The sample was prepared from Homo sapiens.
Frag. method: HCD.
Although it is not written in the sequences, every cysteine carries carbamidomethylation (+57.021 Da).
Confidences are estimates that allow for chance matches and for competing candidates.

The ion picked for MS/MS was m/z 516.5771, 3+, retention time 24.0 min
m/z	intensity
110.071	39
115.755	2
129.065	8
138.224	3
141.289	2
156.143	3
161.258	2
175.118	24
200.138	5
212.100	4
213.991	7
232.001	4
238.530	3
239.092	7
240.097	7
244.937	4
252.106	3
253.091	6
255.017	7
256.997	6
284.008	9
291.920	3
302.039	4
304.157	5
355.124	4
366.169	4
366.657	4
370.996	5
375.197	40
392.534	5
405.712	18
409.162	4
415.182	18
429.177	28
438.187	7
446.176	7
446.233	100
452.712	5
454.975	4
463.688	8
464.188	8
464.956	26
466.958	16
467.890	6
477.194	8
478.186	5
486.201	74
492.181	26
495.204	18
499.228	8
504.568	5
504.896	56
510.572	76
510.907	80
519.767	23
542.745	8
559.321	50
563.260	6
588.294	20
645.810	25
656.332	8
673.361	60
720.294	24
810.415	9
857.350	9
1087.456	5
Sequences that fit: {"EQDHVEHNLAAER": "near certain, 99%"}
Modified residues: none; Monoisotopic mass: 1546.7124 Da; Neutral mass: 1546.709 Da; Residues the ladder does not order: E1-Q2, V5-E6
Ion assignments: 110.071 = Imm-H, 175.118 = y1, 240.097 = b2-H2O, 252.106 = internal HN, 253.091 = internal DH, 304.157 = y2, 355.124 = b3-H2O, 375.197 = y3, 392.534 = y10+++, 405.712 = y7++, 429.177 = b7-H2O++, 438.187 = b7++, 446.233 = y4, 486.201 = b8-H2O++, 492.181 = b4-H2O, 495.204 = b8++, 510.572 = prec-H2O+++, 510.907 = prec-NH3+++, 519.767 = y9++, 542.745 = b9-H2O++, 559.321 = y5, 588.294 = y10++, 645.810 = y11++, 656.332 = y6-NH3, 673.361 = y6, 720.294 = b6-H2O, 810.415 = y7, 857.350 = b7-H2O